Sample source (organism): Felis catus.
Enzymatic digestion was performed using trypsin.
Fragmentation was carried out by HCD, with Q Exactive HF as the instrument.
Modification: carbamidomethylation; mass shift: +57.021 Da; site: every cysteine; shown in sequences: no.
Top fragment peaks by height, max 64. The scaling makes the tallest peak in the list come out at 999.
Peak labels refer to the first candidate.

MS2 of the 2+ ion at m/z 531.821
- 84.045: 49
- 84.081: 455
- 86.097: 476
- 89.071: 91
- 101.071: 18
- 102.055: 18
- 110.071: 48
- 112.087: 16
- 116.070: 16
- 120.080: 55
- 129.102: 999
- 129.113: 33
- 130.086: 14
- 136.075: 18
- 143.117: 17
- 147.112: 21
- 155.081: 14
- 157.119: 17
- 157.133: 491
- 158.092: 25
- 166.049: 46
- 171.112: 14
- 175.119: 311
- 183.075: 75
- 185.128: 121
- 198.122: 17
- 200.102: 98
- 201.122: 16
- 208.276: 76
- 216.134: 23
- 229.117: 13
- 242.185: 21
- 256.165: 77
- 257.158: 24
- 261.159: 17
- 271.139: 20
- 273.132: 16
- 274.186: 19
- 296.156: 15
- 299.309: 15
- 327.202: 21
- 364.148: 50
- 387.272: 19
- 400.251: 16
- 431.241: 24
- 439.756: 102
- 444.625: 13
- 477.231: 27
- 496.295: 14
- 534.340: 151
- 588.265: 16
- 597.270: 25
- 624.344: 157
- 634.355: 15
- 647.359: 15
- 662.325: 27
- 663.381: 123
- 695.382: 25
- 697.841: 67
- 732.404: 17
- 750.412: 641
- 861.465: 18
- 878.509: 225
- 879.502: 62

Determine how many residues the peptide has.
9 amino acid residues.

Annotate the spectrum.
175.119 [y1] | 274.186 [y2] | 387.272 [y3] | 534.340 [y4] | 663.381 [y5] | 750.412 [y6] | 878.509 [y7] | 439.756 [y7²⁺] | 496.295 [y8²⁺] | 185.128 [b2] | 400.251 [b4] | 158.092 [y1-NH3] | 257.158 [y2-NH3] | 732.404 [y6-H2O] | 431.241 [y7-NH3²⁺] | 157.133 [a2] | 198.122 [int KS-H2O] | 216.134 [int KS] | 242.185 [int LK] | 261.159 [int FL] | 364.148 [int SEF] | 477.231 [int SEFL] | 84.045 [imm E-H2O] | 84.081 [imm K-NH3] | 86.097 [imm L/I] | 102.055 [imm E] | 112.087 [imm R-NH3] | 120.080 [imm F] | 129.113 [imm R]

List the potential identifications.
ALKSEFLVR (near certain, 99%)
Another precursor seems to contribute: ALALAPGPPTR/2 at m/z 532.32, with 256.165 [b3] | 624.344 [y6] | 695.382 [y7] | 879.502 [y9]